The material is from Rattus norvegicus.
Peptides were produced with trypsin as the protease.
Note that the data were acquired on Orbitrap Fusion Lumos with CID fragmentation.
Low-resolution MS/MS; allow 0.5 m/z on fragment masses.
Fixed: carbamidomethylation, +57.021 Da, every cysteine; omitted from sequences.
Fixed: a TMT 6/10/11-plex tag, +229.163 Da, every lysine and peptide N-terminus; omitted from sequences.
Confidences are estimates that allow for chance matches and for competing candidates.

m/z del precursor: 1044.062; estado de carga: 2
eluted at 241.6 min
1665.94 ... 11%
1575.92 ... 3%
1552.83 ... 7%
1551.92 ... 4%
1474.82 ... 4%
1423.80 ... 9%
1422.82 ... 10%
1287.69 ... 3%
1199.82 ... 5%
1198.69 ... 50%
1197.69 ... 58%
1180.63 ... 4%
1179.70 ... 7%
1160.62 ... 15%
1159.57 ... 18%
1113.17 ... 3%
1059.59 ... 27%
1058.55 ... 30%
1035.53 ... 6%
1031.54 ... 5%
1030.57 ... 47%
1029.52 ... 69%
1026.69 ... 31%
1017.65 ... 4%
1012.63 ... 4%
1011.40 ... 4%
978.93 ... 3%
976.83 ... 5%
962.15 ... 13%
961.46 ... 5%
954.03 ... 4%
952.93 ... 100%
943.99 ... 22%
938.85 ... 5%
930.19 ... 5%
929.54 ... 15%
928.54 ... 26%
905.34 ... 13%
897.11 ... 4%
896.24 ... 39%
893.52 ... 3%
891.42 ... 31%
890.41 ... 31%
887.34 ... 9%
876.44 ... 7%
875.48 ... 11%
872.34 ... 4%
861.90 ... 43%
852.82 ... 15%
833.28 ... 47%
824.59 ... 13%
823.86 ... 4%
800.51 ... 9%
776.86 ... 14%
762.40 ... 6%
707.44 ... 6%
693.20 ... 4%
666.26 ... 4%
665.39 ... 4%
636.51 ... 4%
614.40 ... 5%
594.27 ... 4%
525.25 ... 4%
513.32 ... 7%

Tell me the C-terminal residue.
Residue: phenylalanine (F).

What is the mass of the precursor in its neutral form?
The calculation (m/z − 1.00728) × 2 returns 2086.109 Da.

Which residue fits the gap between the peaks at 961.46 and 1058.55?
The match is proline (P): gap 97.09, residue mass 97.05.

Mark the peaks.
y6+ at 665.39; y8+ at 890.41; y9+ at 961.46; y10+ at 1058.55; y11+ at 1159.57; y12+ at 1287.69; b3+ at 513.32; b4+ at 614.40; b6+ at 800.51; b7+ at 928.54; b8+ at 1029.52; b10+ at 1197.69; b12+ at 1422.82; b13+ at 1551.92; y8-H2O+ at 872.34; b10-H2O+ at 1179.70; b7+ M+1 at 929.54; b8+ M+1 at 1030.57; y11+ M+1 at 1160.62; b10+ M+1 at 1198.69; b12+ M+1 at 1423.80

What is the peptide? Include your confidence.
GLLTGEQTPAPQELGSLF
Confidence in the match: 99%

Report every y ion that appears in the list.
y6, y8, y9, y10, y11 and y12.

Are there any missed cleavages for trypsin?
There are none.

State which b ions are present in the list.
b3, b4, b6, b7, b8, b10, b12 and b13.